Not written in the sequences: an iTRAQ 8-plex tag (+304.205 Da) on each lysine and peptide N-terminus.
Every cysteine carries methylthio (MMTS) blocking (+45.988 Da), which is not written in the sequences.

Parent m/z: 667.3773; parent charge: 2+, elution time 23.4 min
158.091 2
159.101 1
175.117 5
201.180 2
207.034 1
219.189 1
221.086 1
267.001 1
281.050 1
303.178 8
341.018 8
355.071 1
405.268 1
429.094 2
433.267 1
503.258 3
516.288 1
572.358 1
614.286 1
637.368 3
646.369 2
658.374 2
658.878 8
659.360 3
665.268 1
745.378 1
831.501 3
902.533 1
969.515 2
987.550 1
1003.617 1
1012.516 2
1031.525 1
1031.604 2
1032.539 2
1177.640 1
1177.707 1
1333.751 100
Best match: QRLEAEAGR (confidence 0.99)
Theoretical neutral mass: 1332.7417 Da
Precursor mass error: -1.2 ppm
Measured neutral mass: 1332.740 Da
Order taken from the database: L3-E4, A7-G8
Assignments: 658.878 (p-NH3 2+), 303.178 (y3), 175.117 (y1), 831.501 (b4), 503.258 (y5), 158.091 (y1-NH3), 658.374 (p-H2O 2+), 745.378 (y7), 516.288 (b6 2+), 405.268 (a1), 433.267 (b1), 614.286 (y6-H2O), 902.533 (b5)

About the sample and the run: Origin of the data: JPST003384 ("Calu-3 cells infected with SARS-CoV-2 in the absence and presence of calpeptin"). The origin of the sample is Homo sapiens. Recorded for this sample: strain: Calu-3; material: cells. Digestion protease: trypsin. The instrument used was TripleTOF 5600.